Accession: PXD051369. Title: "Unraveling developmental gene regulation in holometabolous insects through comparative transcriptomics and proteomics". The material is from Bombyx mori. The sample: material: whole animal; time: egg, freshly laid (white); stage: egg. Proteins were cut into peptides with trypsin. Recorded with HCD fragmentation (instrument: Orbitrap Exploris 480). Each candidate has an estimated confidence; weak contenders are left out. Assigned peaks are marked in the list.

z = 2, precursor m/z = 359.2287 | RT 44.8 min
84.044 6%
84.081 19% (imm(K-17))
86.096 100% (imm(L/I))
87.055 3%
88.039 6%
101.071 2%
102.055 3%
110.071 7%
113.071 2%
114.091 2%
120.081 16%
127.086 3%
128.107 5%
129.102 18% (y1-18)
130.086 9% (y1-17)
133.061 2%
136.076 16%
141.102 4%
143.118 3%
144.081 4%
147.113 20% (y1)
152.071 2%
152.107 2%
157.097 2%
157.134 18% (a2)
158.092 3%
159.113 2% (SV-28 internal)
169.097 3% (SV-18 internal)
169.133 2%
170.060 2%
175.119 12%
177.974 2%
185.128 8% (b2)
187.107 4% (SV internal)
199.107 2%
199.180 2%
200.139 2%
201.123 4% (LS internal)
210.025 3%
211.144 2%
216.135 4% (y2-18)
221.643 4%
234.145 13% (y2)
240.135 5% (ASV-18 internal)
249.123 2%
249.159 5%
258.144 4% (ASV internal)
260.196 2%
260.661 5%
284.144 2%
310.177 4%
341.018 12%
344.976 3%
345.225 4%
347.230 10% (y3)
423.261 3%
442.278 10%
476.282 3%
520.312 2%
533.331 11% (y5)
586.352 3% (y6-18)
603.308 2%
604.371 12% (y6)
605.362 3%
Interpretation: LASVLSK
ID confidence: 0.98
Molecular formula: C32H60N8O10; Monoisotopic mass: 716.4432 Da; Precursor mass error: -0.5 ppm; Share of listed intensity explained: 59%; Bond coverage: 5 of 6